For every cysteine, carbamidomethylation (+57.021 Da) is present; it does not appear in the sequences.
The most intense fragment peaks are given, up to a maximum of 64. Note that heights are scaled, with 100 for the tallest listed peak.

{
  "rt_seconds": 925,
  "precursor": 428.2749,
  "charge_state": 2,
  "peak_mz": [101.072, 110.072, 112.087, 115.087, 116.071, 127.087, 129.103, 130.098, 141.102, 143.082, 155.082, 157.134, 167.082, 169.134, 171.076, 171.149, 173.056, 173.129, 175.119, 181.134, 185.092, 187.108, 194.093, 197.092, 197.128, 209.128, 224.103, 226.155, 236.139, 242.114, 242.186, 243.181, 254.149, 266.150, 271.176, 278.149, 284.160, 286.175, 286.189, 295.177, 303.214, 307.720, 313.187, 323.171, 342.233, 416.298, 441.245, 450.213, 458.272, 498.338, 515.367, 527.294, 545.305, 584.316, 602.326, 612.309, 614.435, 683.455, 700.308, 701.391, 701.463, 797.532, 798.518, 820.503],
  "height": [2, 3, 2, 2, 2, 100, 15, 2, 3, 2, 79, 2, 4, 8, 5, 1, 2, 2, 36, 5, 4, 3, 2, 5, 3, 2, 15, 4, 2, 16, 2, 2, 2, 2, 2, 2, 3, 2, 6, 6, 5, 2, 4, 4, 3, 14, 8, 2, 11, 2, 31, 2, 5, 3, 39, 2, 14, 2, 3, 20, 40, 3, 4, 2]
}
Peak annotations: 175.119 y1 +R; 303.214 y2 +K; 416.298 y3 +L; 515.367 y4 +V; 614.435 y5 +V; 307.720 y5^2; 701.463 y6 +S; 798.518 y7 +P; 155.082 b2 +GP; 242.114 b3 +S; 286.189 y2-17; 498.338 y4-17; 683.455 y6-18; 342.233 y6-18^2; 224.103 b3-18; 323.171 b4-18; 127.087 a2; 167.082 int. PS-18; 185.092 int. PS; 187.108 int. SV; 242.186 int. LK; 266.150 int. PSV-18; 284.160 int. PSV; 286.175 int. SVV; 112.087 R-17 immonium
Hits:
1) GPSVVLKR, 99%
Modified residues: none
Protein match: Collagen alpha-3(VI) chain (COL6A3, A0A5F5PTP6)
Protein positions: 1256-1263
Organism: Equus caballus
Neutral mass: 854.535 Da

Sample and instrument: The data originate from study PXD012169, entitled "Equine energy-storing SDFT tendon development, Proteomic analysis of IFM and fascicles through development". The sample comes from Equus caballus. Cleavage enzyme: trypsin. Instrument = Q Exactive.